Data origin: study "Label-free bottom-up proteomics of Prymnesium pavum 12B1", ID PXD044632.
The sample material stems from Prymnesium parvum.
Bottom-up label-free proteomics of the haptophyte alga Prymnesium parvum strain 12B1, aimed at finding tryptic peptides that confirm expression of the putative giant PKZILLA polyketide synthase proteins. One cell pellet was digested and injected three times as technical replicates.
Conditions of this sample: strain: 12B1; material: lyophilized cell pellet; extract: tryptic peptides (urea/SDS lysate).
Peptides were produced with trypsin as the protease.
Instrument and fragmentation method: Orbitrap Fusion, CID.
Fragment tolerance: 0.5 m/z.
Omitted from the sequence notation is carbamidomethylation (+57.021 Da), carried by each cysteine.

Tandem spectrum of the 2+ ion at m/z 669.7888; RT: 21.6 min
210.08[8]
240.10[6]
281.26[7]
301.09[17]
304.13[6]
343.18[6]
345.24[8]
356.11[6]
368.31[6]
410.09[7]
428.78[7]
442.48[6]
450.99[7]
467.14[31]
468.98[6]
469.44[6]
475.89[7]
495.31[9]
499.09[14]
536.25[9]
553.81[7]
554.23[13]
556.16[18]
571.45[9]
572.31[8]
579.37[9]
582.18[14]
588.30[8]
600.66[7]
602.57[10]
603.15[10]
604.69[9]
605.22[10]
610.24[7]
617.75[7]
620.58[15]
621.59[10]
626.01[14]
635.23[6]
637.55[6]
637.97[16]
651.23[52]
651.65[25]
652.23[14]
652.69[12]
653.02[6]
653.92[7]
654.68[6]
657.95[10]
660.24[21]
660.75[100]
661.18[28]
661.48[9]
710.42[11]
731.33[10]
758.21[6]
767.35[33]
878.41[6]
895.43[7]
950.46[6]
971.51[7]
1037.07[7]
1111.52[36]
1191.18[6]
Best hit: QVSEQGQMM[+15.9949]ER
Estimated probability: 80%
Next best: QVSEQGQM[+15.9949]MER (prob. 20%)
Organism: Prymnesium parvum; Measured neutral mass: 1337.563 Da
Fragment ions (best match):
210.08[8] "b2-H2O"
240.10[6] "?"
281.26[7] "?"
301.09[17] "?"
304.13[6] "y2"
343.18[6] "?"
345.24[8] "?"
356.11[6] "?"
368.31[6] "?"
410.09[7] "?"
428.78[7] "?"
442.48[6] "?"
450.99[7] "?"
467.14[31] "?"
468.98[6] "?"
469.44[6] "?"
475.89[7] "?"
495.31[9] "?"
499.09[14] "?"
536.25[9] "?"
553.81[7] "?"
554.23[13] "b5-H2O"
556.16[18] "y9(2+)"
571.45[9] "?"
572.31[8] "?"
579.37[9] "?"
582.18[14] "y4"
588.30[8] "?"
600.66[7] "?"
602.57[10] "?"
603.15[10] "?"
604.69[9] "?"
605.22[10] "?"
610.24[7] "?"
617.75[7] "?"
620.58[15] "?"
621.59[10] "?"
626.01[14] "?"
635.23[6] "?"
637.55[6] "?"
637.97[16] "?"
651.23[52] "?"
651.65[25] "?"
652.23[14] "?"
652.69[12] "?"
653.02[6] "?"
653.92[7] "?"
654.68[6] "?"
657.95[10] "?"
660.24[21] "?"
660.75[100] "p-H2O(2+)"
661.18[28] "?"
661.48[9] "?"
710.42[11] "y5"
731.33[10] "?"
758.21[6] "?"
767.35[33] "y6"
878.41[6] "y7-NH3"
895.43[7] "y7"
950.46[6] "?"
971.51[7] "?"
1037.07[7] "?"
1111.52[36] "y9"
1191.18[6] "?"